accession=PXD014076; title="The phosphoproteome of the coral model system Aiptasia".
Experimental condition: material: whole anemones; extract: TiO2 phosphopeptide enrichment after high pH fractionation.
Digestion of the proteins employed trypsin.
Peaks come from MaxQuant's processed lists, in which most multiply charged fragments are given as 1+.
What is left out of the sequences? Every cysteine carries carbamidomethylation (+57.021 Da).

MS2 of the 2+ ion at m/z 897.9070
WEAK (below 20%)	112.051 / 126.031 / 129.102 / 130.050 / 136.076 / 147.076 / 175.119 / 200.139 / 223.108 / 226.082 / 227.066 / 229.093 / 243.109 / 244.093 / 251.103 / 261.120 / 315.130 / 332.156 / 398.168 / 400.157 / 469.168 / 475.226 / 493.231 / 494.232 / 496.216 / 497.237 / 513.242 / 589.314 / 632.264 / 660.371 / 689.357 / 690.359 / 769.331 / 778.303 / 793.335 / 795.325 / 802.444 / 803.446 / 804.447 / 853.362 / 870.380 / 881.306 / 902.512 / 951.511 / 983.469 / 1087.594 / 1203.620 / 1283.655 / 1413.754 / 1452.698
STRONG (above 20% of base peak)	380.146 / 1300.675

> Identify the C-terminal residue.
The residue is glutamine (Q).

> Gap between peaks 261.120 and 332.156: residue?
The step is 71.036; alanine (A) has residue mass 71.037 and matches it.

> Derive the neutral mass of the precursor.
First m/z − 1.00728, then × 2: 1793.799 Da.

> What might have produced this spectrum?
NNGNICLTLYGDGAANQ
Confidence: secure

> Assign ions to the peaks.
- 147.076: y1
- 261.120: y2
- 332.156: y3
- 632.264: y7
- 795.325: y8
- 229.093: b2
- 400.157: b4
- 513.242: b5
- 130.050: y1-NH3
- 243.109: y2-H2O
- 244.093: y2-NH3
- 315.130: y3-NH3
- 778.303: y8-NH3
- 496.216: b5-NH3
- 769.331: b7-NH3
- 870.380: b8-NH3
- 983.469: b9-NH3
- 136.076: imm Y

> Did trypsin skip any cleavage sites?
No missed cleavages.

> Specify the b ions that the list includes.
b2, b4 and b5.

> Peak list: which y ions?
y1, y2, y3, y7 and y8.